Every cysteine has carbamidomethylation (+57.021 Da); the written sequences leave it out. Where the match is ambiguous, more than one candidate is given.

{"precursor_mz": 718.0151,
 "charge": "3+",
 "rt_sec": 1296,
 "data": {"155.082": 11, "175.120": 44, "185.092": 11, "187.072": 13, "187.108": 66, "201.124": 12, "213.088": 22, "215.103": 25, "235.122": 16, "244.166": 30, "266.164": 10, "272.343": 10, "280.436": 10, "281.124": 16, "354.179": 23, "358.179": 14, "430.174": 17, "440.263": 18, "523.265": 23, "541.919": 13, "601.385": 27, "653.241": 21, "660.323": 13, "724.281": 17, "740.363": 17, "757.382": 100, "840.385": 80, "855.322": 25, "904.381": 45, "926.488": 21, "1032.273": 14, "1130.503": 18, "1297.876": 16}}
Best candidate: DVLDEESRADHKPHFNSR (strong, 90%)
Elemental formula: C90H138N30O32
Error: +6.6 ppm
Intensity explained: 35%
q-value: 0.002
Source protein: Sorting nexin-16 (Snx16, Q8C080)
Marked peaks: {"175.120": "y1+", "187.108": "a2+", "215.103": "b2+", "523.265": "y4+", "660.323": "y5+", "757.382": "y6+", "1130.503": "b10+"}

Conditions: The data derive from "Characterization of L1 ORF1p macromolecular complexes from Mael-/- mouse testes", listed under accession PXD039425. Origin (species): Mus musculus. Sample conditions: strain: C57BL/6; material: testis extract; genotype: Mael knockout; time: 3 months of age; treatment: anti-ORF1p immunoprecipitation; rnase treatment: none. Cleavage enzyme: trypsin. Instrument and fragmentation method: Q Exactive, HCD.